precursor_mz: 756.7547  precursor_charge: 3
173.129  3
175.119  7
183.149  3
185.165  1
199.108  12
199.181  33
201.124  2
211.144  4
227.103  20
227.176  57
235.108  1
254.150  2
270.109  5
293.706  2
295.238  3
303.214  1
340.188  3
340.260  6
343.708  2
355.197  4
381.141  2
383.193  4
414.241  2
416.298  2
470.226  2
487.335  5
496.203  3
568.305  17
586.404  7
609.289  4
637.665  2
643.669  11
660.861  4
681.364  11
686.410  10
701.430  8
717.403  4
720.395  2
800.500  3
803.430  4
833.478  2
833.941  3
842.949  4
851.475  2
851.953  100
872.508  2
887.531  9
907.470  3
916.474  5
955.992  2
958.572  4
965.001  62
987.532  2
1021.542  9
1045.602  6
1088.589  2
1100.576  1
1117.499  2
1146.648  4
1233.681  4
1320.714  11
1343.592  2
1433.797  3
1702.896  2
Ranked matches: {"LLLPEPGDISSTSASVDVAIKR": "very high, 99%"}
Precursor mass error: +2.2 ppm; Share of listed intensity explained: 87%; Bonds covered: 19 of 21; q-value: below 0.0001; Protein match: RNA-binding protein 4F (Rnp4F, Q9W4D2); Residues the ladder does not order: G7-D8
Fragment ions:
  175.119 y1
  303.214 y2
  416.298 y3
  487.335 y4
  586.404 y5
  293.706 y5^2
  701.430 y6
  800.500 y7
  887.531 y8
  958.572 y9
  1045.602 y10
  1146.648 y11
  1233.681 y12
  1320.714 y13
  660.861 y13^2
  1433.797 y14
  717.403 y14^2
  803.430 y16^2
  1702.896 y17
  851.953 y17^2
  916.474 y18^2
  965.001 y19^2
  643.669 y19^3
  1021.542 y20^2
  681.364 y20^3
  227.176 b2
  340.260 b3
  842.949 y17-H2O^2
  907.470 y18-H2O^2
  955.992 y19-H2O^2
  199.181 a2
  173.129 internal IS-CO
  183.149 internal LP-CO
  199.108 internal PE-CO
  201.124 internal IS
  211.144 internal LP
  227.103 internal PE
  270.109 internal PGD
  340.188 internal LPE
  383.193 internal PGDI
  470.226 internal PGDIS
  496.203 internal PEPGD
  609.289 internal PEPGDI

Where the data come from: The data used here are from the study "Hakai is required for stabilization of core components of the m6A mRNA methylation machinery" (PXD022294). Taxon: Drosophila melanogaster. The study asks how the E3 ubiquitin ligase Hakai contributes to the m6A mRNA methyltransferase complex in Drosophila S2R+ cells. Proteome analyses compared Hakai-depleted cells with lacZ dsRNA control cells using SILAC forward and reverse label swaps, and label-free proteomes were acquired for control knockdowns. Experimental condition: strain: S2R+; material: cells; genotype: control knockdown (lacZ dsRNA). Proteolytic enzyme: trypsin. MS/MS on Q Exactive Plus, fragmentation by HCD.